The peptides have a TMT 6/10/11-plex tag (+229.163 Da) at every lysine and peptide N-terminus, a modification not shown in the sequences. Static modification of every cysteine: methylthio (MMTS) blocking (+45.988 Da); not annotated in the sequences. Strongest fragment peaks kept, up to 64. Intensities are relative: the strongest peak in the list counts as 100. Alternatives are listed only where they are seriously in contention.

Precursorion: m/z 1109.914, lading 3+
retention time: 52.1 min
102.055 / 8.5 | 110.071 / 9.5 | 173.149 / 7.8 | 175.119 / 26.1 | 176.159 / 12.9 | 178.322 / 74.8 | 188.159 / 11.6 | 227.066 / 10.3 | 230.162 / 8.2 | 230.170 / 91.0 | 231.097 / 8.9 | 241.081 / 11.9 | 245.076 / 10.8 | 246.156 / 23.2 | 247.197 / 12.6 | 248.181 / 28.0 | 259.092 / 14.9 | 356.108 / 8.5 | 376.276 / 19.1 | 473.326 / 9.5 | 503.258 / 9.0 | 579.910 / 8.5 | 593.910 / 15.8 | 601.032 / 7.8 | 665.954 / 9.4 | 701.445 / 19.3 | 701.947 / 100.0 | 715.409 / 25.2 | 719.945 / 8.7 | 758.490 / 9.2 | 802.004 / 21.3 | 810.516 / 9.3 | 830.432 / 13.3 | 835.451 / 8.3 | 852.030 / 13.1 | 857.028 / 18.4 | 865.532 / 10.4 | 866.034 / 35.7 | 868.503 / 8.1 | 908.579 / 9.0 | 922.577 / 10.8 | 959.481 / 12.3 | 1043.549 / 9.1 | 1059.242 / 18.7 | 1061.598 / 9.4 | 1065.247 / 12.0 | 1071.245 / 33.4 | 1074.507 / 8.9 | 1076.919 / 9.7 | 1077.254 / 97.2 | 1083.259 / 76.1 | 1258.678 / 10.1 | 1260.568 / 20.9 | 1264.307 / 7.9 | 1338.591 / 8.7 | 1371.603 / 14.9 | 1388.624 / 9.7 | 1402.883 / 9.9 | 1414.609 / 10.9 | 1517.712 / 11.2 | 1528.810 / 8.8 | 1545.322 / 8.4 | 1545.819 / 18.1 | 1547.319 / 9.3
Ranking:
1. KKLETDIS[+79.9663]QIQGEMEDIVQEAR 90%
PTMs: phosphorylation on S8
Elemental formula: C131[13C]12H243N33[15N]3O49PS
Theoretical neutral mass: 3326.7402 Da
Intensity explained: 39%
Bond coverage: 10 of 21
Observed mass: 3326.720 Da
Order not fixed by the main ion series: K1-E4, T5-D6, S8-Q9, I10-M14, I17-V18, Q19-E20
Assigned peaks: 102.055 [Imm-E], 175.119 [y1], 230.170 [whole tag], 246.156 [y2], 503.258 [y4], 593.910 [b4²⁺], 701.947 [b6²⁺], 715.409 [y6], 758.490 [b7²⁺], 830.432 [y7], 857.028 [b9-H3PO4²⁺], 959.481 [y8], 1077.254 [precursor-H3PO4³⁺], 1402.883 [b6], 1517.712 [y13]

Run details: The biological material was derived from Mus musculus. The sample: strain: C57BL/6J; material: quadriceps muscle; extract: TiO2 phosphopeptide enrichment (acetyl-lysine flow-through); sex: female; mixed groups: young, aged, aged + Corylin, pooled reference. The sample was digested using trypsin. Instrument: Orbitrap Fusion Lumos.